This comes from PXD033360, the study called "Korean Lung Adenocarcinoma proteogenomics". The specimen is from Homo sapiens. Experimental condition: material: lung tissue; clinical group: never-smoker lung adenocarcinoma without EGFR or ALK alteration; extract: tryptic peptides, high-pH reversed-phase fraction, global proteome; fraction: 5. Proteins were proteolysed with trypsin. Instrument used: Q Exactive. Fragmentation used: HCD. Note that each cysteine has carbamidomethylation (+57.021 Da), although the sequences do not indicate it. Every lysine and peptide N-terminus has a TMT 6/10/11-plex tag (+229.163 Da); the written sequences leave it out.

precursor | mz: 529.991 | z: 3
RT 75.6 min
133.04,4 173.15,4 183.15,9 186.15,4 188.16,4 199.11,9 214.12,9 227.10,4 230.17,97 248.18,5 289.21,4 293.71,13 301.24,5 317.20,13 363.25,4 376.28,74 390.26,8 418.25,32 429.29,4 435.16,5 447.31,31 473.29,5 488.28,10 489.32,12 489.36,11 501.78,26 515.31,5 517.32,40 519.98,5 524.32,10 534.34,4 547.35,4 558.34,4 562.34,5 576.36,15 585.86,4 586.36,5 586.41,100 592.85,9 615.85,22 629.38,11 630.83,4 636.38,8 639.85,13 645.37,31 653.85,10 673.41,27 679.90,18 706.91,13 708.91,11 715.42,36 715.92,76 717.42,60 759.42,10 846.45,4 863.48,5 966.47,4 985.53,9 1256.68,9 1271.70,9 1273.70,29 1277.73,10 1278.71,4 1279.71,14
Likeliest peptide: STVQNSRPIK
Conf.: high, 99%
Calculated monoisotopic mass: 1586.9510 Da
Backbone bonds with an ion: 9 of 9
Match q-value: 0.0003
Order not shown by the fragments: none
Matched peaks: 586.41 -> y3, 230.17 -> tag ion, 376.28 -> y1, 517.32 -> b3, 418.25 -> b2, 645.37 -> b4, 501.78 -> b7^2+, 293.71 -> y3^2+, 317.20 -> b1, 489.32 -> a3, 489.36 -> y2, 524.32 -> parent-NH3^3+, 759.42 -> b5, 985.53 -> b7-NH3, 636.38 -> y9^2+, 390.26 -> a2, 586.36 -> y8^2+ isotope, 289.21 -> a1, 585.86 -> y8^2+, 846.45 -> b6, 363.25 -> y4-NH3^2+